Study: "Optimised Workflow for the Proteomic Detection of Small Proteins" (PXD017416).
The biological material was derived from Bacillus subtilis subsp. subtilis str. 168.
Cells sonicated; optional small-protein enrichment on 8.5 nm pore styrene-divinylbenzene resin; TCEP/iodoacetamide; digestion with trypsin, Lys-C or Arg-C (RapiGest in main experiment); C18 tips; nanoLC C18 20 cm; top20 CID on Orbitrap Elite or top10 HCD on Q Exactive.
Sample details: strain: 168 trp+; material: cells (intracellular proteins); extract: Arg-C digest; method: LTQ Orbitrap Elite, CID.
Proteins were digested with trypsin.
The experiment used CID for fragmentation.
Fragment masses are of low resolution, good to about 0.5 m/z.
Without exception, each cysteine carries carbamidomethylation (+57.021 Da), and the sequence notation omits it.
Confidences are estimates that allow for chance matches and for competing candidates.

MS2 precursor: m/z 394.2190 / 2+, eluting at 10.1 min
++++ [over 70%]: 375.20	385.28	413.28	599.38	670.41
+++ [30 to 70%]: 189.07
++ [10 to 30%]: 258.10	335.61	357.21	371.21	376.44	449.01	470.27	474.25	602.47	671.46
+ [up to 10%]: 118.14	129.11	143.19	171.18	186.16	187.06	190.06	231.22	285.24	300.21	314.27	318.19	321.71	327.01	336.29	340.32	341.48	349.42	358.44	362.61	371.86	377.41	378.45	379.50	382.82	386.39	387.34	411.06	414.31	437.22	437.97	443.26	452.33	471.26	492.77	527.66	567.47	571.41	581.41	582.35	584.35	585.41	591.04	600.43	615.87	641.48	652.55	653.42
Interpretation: GKQVGEAV
Confidence: confident, 99%
Modifications: none; Formula: C33H58N10O12; Calculated monoisotopic mass: 786.4236 Da; Bonds covered: 6 of 7; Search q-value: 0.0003; From protein: Large ribosomal subunit protein uL22 (rplV, P42060); Residues: 26-33; Taxon: Bacillus subtilis; Precursor neutral mass: 786.423 Da; Cleavage: one end was not made by the enzyme
Peak annotations:
413.28 b4+
670.41 b7+
599.38 b6+
385.28 prec-H2O++
375.20 y4+
189.07 y2+
602.47 y6+
474.25 y5+
470.27 b5+
671.46 b7+ isotope
414.31 b4+ isotope
118.14 y1+
186.16 b2+
600.43 b6+ isotope
581.41 b6-H2O+
314.27 b3+
318.19 y3+
653.42 b7-NH3+
584.35 y6-H2O+
452.33 b5-H2O+
471.26 b5+ isotope